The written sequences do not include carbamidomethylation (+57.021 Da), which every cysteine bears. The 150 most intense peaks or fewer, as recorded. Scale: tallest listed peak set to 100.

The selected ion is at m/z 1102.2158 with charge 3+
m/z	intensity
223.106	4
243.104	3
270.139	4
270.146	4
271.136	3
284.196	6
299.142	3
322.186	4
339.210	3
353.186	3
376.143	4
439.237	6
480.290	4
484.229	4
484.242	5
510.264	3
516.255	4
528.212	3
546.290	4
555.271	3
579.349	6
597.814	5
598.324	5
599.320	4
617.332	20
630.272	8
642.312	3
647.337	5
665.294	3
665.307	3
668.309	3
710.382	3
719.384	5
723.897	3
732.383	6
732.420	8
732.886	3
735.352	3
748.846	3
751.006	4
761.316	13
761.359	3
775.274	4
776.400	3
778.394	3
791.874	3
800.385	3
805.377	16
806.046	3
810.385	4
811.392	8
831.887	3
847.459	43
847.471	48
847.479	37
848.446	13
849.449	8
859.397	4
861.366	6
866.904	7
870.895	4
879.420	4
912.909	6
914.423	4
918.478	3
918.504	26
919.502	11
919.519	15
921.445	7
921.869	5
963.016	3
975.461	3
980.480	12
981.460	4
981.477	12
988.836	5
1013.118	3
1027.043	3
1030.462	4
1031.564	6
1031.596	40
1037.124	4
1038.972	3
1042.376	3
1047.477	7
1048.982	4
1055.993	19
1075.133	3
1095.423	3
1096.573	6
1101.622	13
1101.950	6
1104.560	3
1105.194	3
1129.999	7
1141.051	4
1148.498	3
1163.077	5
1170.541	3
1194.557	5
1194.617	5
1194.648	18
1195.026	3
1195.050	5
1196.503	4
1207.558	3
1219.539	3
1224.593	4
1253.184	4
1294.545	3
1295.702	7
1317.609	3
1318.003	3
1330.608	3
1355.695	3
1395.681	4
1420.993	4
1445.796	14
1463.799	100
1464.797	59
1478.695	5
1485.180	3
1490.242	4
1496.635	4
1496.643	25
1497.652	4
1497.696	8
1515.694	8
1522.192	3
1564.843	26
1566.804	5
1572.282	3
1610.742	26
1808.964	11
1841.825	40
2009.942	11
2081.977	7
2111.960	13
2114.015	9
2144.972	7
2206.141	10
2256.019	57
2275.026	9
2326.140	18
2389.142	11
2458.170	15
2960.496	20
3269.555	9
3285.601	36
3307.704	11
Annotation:
mz,ion
270.146,TPA internal
299.142,a2
480.290,y4
484.242,PSLAD internal
546.290,PATYI internal
579.349,y5
617.332,PATYIA internal
723.897,y14-NH3(2+)
810.385,b7
847.471,y8
848.446,y16(2+)
918.504,y9
919.502,y9 iso1
980.480,b9
981.477,b9 iso1
1031.596,y10
1096.573,y21-H2O(2+)
1163.077,y22(2+)
1194.648,y11
1295.702,y12
1445.796,y14-H2O
1463.799,y14
1464.797,y14 iso1
1496.643,b14
1497.652,b14 iso1
1564.843,y15
1808.964,y17
1841.825,b17
2009.942,b19
2256.019,b21-H2O
2458.170,b23
2960.496,y29-H2O
Candidate: YYPSLADAVDGTNEIMTPATYIAPNGVAYVK, probability 90%
PTMs: none; Formula: C150H226N34O48S; Mass error: +7.4 ppm; Explained intensity: 46%; Backbone bonds with an ion: 13 of 30; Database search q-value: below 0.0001; Neutral mass: 3303.626 Da; Residues the ladder does not order: Y1-D7, A8-V9, D10-E14, P18-A19, P24-G26, A28-K31

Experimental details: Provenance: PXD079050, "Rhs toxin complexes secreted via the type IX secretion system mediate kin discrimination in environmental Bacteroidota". The sample analysed here came from Chryseobacterium nematophagum. The sample: material: culture supernatant (secreted proteins); genotype: wild type; time: overnight culture; extract: TCA precipitation. The proteins underwent trypsin digestion. The experiment used timsTOF HT as its mass spectrometer.